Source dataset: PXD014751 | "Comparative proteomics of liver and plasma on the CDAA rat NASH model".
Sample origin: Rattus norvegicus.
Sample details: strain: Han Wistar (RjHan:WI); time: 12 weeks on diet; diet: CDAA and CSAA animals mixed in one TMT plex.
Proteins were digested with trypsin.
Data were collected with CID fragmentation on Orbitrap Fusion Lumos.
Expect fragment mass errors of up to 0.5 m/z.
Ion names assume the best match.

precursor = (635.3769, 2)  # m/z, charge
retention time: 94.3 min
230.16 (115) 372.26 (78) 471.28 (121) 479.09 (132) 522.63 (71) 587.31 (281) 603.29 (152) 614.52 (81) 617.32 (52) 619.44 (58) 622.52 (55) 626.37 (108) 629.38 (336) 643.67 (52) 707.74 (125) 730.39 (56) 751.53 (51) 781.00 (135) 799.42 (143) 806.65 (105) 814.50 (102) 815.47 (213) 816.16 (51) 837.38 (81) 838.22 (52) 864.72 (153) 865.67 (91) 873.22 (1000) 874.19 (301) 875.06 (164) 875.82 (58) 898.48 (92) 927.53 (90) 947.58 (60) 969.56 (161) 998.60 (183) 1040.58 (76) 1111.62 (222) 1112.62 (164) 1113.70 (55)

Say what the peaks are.
799.42 is y7; 898.48 is y8; 969.56 is y9; 372.26 is b2; 471.28 is b3; 814.50 is b6; 927.53 is b7; 998.60 is b8; 626.37 is precursor-H2O 2+

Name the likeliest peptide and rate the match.
(+229.16)-AAVSQQLAPR, probability 99%